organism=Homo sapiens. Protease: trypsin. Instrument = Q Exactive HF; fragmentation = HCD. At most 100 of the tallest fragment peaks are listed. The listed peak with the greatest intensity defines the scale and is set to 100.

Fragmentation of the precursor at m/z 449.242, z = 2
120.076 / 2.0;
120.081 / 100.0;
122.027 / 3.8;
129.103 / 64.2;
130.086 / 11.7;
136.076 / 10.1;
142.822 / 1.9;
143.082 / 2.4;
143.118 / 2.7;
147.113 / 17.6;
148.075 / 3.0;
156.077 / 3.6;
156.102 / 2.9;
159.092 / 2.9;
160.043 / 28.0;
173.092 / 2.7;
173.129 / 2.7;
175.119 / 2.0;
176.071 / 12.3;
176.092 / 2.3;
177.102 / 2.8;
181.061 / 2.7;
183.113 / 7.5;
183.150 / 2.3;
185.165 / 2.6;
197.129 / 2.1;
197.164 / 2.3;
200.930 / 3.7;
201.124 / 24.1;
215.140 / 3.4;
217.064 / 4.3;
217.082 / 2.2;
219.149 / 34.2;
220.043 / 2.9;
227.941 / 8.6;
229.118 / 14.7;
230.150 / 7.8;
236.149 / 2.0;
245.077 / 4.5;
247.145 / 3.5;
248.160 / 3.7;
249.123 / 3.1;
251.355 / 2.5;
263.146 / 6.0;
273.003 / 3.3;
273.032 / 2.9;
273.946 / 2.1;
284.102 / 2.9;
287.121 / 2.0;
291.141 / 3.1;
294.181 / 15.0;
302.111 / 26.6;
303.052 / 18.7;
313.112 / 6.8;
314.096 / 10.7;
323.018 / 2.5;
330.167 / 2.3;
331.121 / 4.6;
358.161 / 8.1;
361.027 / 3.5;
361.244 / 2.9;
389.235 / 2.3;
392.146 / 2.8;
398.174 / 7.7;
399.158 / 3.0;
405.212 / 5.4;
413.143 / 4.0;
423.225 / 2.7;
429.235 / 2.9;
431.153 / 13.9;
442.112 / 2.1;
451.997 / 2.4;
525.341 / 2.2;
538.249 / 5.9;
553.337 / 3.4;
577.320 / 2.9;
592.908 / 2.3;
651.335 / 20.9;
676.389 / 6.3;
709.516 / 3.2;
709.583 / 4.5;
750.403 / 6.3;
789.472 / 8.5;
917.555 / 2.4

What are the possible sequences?
FVLDEFK (prob. 99%)

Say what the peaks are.
120.081 is F immonium, 129.103 is y1-H2O, 130.086 is y1-NH3, 147.113 is y1, 219.149 is a2, 247.145 is b2, 294.181 is y2, 358.161 is int LDE, 392.146 is int DEF, 405.212 is y3-H2O, 423.225 is y3, 538.249 is y4, 651.335 is y5, 750.403 is y6

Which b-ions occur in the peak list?
b2.

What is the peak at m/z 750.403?
The annotation at m/z 750.403 is y6, which stands for the last 6 residues (VLDEFK), charge 1+.

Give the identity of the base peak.
The peak at m/z 120.081 is assigned to F immonium, which represents the immonium ion of phenylalanine.

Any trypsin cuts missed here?
Missed cleavages: none.